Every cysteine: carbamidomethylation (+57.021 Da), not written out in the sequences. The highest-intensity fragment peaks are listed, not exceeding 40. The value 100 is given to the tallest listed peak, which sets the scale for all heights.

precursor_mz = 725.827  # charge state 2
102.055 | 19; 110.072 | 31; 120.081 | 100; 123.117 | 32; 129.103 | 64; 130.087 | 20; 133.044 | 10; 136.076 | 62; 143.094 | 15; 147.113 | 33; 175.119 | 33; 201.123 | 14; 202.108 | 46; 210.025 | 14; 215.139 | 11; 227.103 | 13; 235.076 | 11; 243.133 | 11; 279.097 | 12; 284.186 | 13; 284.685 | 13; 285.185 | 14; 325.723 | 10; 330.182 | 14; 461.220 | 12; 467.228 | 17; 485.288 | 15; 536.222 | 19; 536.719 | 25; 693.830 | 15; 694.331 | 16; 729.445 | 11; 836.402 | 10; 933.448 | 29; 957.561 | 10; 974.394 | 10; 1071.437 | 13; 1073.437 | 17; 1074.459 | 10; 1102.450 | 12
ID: YDFHNFVFSM(ox)K
Estimated confidence: 60%
Fragment annotation: 147.11 y1 | 279.10 b2 | 129.10 y1-H2O | 130.09 y1-NH3 | 693.83 precursor-CH4SO^2+ | 110.07 Imm-H | 120.08 Imm-F | 136.08 Imm-Y | 694.33 precursor-CH4SO^2+ isotope

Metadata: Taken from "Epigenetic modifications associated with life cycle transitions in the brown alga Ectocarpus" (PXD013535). This sample is of Ectocarpus siliculosus origin. The sample: strain: Ec32; material: histones from isolated nuclei; extract: acid-extracted histones, SDS-PAGE gel band, protease digest. Proteins were proteolysed with trypsin. The measurements used Q Exactive HF-X as the mass spectrometer and HCD for fragmentation.